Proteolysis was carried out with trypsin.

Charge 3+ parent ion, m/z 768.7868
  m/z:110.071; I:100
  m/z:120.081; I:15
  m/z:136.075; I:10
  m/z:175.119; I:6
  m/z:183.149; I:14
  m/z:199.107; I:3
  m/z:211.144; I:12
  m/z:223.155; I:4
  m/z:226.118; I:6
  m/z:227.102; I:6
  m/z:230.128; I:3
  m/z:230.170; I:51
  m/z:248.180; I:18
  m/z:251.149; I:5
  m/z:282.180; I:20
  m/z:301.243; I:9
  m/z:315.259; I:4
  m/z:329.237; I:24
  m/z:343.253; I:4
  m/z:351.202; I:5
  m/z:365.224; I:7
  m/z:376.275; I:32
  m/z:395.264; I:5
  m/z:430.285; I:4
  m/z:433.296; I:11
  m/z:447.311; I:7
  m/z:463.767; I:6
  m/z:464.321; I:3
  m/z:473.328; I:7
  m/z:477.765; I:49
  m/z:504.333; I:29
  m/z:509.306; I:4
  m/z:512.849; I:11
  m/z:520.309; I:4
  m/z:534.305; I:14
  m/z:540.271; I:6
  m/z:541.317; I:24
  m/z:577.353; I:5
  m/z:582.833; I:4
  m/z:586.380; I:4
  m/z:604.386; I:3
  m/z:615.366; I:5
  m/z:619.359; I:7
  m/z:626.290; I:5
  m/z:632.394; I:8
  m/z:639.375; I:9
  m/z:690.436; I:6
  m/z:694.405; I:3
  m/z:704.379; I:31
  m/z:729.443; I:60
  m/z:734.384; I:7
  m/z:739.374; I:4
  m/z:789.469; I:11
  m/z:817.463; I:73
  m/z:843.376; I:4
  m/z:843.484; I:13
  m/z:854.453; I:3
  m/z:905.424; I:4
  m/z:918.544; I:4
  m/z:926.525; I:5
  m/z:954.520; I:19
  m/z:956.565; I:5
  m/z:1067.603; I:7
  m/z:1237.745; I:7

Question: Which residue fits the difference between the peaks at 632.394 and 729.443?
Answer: With a residue mass of 97.053, proline (P) matches the gap of 97.049.

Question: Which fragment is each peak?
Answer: 376.275 (y1 +K(tmt)), 447.311 (y2 +A), 504.333 (y3 +G), 632.394 (y4 +Q), 729.443 (y5 +P), 365.224 (y5++), 843.484 (y6 +N), 956.565 (y7 +L), 1237.745 (y10 +PLA), 329.237 (b1 +(tmt)-V), 541.317 (b3 +PD), 704.379 (b4 +Y), 817.463 (b5 +I), 954.520 (b6 +H), 477.765 (b6++), 1067.603 (b7 +L), 534.305 (b7++), 582.833 (b8++ +P), 639.375 (b9++ +L), 430.285 (y2-NH3), 615.366 (y4-NH3), 301.243 (a1), 789.469 (a5), 926.525 (a6), 183.149 (int(LP-CO)), 211.144 (int(LP)), 223.155 (int(IH-CO)), 226.118 (int(PQ)), 251.149 (int(IH)), 282.180 (int(PLA)), 395.264 (int(LPLA)), 509.306 (int(PLALN)), 626.290 (int(PDYIH)), 739.374 (int(PDYIHL)), 110.071 (immonium H), 136.075 (immonium Y), 230.170 (cleaved tag)

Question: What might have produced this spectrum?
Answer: {"(tmt)-VPDYIHLPLALNPQGAK(tmt)": "very high, 99%"}

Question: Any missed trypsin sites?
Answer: None present.

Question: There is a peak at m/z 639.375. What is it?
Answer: The ion observed at m/z 639.375 is b9++. It represents the first 9 residues (VPDYIHLPL), charge 2+.

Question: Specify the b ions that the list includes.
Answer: b1, b3, b4, b5, b6, b7, b8 and b9.

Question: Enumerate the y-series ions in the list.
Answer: y1, y2, y3, y4, y5, y6, y7 and y10.